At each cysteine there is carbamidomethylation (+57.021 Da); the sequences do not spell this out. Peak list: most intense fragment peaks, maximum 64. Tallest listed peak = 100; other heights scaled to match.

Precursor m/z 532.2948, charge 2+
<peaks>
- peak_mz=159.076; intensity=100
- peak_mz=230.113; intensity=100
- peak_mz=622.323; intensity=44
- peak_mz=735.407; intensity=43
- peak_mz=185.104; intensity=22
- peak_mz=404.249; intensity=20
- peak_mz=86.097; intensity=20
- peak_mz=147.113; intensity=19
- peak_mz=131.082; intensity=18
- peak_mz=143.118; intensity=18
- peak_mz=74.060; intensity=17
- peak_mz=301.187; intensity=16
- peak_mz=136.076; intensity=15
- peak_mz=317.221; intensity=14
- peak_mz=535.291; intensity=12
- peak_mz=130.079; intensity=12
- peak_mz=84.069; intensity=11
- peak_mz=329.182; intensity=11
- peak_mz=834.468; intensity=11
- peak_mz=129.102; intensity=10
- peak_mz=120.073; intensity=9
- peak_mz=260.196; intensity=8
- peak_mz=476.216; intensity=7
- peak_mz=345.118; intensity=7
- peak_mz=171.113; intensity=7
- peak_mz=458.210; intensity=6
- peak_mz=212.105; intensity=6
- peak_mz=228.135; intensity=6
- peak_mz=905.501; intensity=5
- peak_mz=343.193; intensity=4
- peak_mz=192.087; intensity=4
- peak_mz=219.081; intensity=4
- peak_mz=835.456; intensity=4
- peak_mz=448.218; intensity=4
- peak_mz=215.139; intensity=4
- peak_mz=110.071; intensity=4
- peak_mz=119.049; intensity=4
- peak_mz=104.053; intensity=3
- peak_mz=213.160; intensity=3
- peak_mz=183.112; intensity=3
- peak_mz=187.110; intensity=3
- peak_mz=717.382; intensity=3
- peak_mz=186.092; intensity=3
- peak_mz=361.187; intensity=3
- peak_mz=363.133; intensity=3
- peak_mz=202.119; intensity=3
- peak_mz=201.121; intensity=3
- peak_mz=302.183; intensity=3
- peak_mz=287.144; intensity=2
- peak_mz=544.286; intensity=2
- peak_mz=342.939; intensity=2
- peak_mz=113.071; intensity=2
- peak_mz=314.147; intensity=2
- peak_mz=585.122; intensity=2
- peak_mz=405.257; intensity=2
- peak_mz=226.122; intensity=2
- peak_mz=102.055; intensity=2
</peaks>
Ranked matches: {"TGAVLSMSGIK": "toss-up", "TGAVLSMSGLK": "toss-up"}
Mass alone cannot separate the I and L versions.
Precursor neutral mass: 1062.575 Da
Assigned peaks under the best match:
mz,ion
74.06,a1
86.10,imm(L/I)
104.05,imm(M)
129.10,y1-H2O
131.08,a2
143.12,int. AV-CO
147.11,y1
159.08,b2
171.11,int. AV
202.12,a3
212.11,b3-H2O
213.16,int. VL
219.08,int. SM
228.14,int. GAV
230.11,b3
260.20,y2
301.19,a4
317.22,y3
329.18,b4
363.13,int. SMSG
404.25,y4
535.29,y5
622.32,y6
735.41,y7
834.47,y8

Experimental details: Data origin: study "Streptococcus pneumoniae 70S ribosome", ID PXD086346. Organism: Streptococcus pneumoniae TIGR4. The sample: strain: TIGR4; material: purified 70S ribosome; genotype: wild type; extract: in-gel trypsin digest, three gel slices. Protease for the digest: trypsin. Mass spectrometer used: Q Exactive HF.